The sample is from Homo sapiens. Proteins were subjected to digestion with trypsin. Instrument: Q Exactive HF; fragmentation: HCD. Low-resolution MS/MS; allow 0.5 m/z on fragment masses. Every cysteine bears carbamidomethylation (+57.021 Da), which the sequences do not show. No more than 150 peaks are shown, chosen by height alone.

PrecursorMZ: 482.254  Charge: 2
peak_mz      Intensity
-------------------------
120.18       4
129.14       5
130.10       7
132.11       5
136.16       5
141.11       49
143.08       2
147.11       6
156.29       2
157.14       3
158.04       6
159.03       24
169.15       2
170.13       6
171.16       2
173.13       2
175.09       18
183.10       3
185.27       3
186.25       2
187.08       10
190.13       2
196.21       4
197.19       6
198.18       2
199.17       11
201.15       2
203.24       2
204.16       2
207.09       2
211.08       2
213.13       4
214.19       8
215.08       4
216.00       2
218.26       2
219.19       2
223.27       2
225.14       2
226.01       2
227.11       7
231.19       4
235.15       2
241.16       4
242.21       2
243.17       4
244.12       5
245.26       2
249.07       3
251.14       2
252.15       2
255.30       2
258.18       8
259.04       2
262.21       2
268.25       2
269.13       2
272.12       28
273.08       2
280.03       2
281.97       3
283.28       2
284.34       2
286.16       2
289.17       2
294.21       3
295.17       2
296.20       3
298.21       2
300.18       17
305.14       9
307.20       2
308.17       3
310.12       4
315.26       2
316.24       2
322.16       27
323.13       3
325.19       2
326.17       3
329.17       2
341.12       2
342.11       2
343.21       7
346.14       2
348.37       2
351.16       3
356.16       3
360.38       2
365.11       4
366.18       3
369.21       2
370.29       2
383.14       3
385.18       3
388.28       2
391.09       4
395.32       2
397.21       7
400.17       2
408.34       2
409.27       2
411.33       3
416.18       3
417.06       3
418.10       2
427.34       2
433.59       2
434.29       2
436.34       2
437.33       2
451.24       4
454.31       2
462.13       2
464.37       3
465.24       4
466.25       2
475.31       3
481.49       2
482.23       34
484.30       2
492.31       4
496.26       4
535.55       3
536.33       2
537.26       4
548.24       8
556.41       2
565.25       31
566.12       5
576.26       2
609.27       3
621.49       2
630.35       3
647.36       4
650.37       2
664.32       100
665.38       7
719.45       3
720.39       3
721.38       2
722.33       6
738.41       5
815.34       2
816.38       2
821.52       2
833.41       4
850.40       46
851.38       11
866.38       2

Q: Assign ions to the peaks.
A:
- y1 +R, 175.09
- y2 +F, 322.16
- y3 +E, 451.24
- y4 +N, 565.25
- y5 +V, 664.32
- y6 +W, 850.40
- b2 +IW, 300.18
- y1-17, 158.04
- y2-17, 305.14
- y4-17, 548.24
- y6-17, 833.41
- b4-17, 496.26
- a2, 272.12
- imm W, 159.03
- y4 iso1, 566.12
- y5 iso1, 665.38
- y6 iso1, 851.38

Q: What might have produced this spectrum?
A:
1. IWVNEFR | 99%

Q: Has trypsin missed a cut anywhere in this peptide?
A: Count: 0.

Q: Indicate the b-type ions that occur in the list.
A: b2.

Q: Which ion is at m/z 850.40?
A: Peak at m/z 850.40, assigned y6: the last 6 residues (WVNEFR), charge 1+.

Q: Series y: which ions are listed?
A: y1, y2, y3, y4, y5 and y6.